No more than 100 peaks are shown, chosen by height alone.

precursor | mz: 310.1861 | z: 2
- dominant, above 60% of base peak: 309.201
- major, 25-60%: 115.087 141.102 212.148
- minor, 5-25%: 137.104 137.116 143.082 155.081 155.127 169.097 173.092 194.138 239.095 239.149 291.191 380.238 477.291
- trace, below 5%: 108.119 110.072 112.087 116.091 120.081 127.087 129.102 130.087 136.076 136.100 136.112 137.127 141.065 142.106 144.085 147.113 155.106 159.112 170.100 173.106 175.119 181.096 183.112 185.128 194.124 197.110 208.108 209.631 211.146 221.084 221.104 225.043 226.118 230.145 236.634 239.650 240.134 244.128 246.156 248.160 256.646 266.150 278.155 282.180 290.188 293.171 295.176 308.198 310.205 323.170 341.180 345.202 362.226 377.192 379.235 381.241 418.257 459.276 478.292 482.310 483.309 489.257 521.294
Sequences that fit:
1. AAPAPGK[Label:13C(6)15N(2)] - 90%
Precursor mass error: -0.7 ppm | Explained intensity: 60% | Cleavages seen: 4 of 6 | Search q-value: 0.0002 | From protein: Treacle protein (TCOF1, Q13428) | Location: 238-244 | Protein's organism: Homo sapiens | Precursor neutral mass: 618.358 Da | Order not fixed by the main ion series: A4-P5
Ion assignments:
115.087  a2
116.091  a2 isotope
127.087  internal-PG-28
137.116  y1-18
141.102  internal-AP-28
142.106  internal-AP-28 isotope
143.082  b2
144.085  b2 isotope
155.081  internal-PG
155.127  y1
169.097  internal-AP
170.100  internal-AP isotope
194.138  y2-18
212.148  y2
226.118  internal-APG
239.149  y5^2
239.650  y5^2 isotope
240.134  b3
266.150  internal-PAP
291.191  y3-18
323.170  internal-PAPG
362.226  y4-18
380.238  y4
381.241  y4 isotope
477.291  y5
478.292  y5 isotope

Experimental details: Origin (species): Homo sapiens. The study seeks nuclear proteins that bind specifically to nucleosomes carrying H2A lysine 119 monoubiquitination. Immobilised unmodified H2A or H2AK119ub1 mononucleosomes were incubated with SILAC light or heavy 293T nuclear extracts, and the pull-downs were combined and analysed in forward and label-swapped reverse experiments, each in duplicate. SILAC-labelled 293T nuclear extract; pull-down with biotinylated H2A or H2AK119ub1 mononucleosomes on streptavidin beads; light and heavy eluates combined, in-gel digested; nano-LC-MS/MS on Easy nLC 1000 with Q Exactive. The sample: strain: HEK293T; material: nuclear extract pull-down; extract: mononucleosome pull-down, in-gel digest; bait: H2AK119ub1 mononucleosome and unmodified H2A mononucleosome mixed. For digestion, trypsin was used. Data were collected with HCD fragmentation on Q Exactive.